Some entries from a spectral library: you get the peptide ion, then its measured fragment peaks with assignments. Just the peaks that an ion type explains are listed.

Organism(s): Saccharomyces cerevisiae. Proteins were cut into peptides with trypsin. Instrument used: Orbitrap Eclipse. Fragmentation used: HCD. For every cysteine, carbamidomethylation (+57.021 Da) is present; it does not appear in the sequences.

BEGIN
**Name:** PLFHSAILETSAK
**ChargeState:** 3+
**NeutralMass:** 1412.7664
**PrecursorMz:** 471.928
# m/z | intensidade | atribuição
183.149 | 457 | a2+
201.123 | 73 | y2-NH3+
211.144 | 203 | b2+
215.138 | 56 | int(LE-CO)
218.149 | 146 | y2+
243.133 | 63 | int(LE)
248.138 | 240 | b4++
257.140 | 85 | int(FH-CO)
282.649 | 349 | b5-H2O++
285.134 | 187 | int(FH)
291.655 | 393 | b5++
305.181 | 191 | y3+
318.168 | 316 | b6-H2O++
327.174 | 312 | b6++
358.212 | 60 | b3+
383.716 | 84 | b7++
398.217 | 75 | int(LFH)
406.229 | 453 | y4+
465.924 | 85 | precursor-H2O+++
467.274 | 83 | a4+
495.270 | 170 | b4+
504.779 | 45 | b9++
517.261 | 196 | y5-H2O+
519.780 | 146 | y10-H2O++
528.787 | 219 | y10++
535.271 | 593 | y5+
564.292 | 67 | b5-H2O+
582.303 | 87 | b5+
593.315 | 102 | y11-H2O++
602.322 | 84 | y11++
625.346 | 68 | a6+
630.348 | 66 | y6-H2O+
635.328 | 273 | b6-H2O+
648.354 | 999 | y6+
653.338 | 451 | b6+
658.861 | 75 | y12++
748.414 | 93 | b7-H2O+
761.437 | 411 | y7+
766.422 | 323 | b7+
832.474 | 161 | y8+
901.492 | 45 | y9-H2O+
919.504 | 302 | y9+
END
Chance of being right: 99%

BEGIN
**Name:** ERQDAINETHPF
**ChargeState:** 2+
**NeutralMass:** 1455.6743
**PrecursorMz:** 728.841
# m/z | intensidade | atribuição
211.118 | 19 | int(TH-CO)
235.117 | 26 | int(HP)
239.112 | 32 | int(TH)
263.138 | 999 | y2+
286.151 | 26 | b2+
382.189 | 59 | y3-H2O+
400.198 | 61 | y3+
414.205 | 31 | b3+
478.724 | 41 | b8++
501.239 | 38 | y4+
529.238 | 106 | b4+
588.773 | 170 | b10-H2O++
597.777 | 278 | b10++
600.274 | 39 | b5+
646.309 | 35 | b11++
655.311 | 82 | y11-H2O++
664.325 | 43 | y11++
713.351 | 85 | b6+
719.837 | 234 | precursor-H2O++
827.399 | 49 | b7+
857.425 | 23 | y7+
928.449 | 70 | y8+
956.442 | 183 | b8+
1029.493 | 71 | a9+
1039.478 | 246 | b9-H2O+
1057.487 | 430 | b9+
1166.552 | 138 | a10+
1176.535 | 59 | b10-H2O+
1194.544 | 794 | b10+
END
Chance of being right: 99%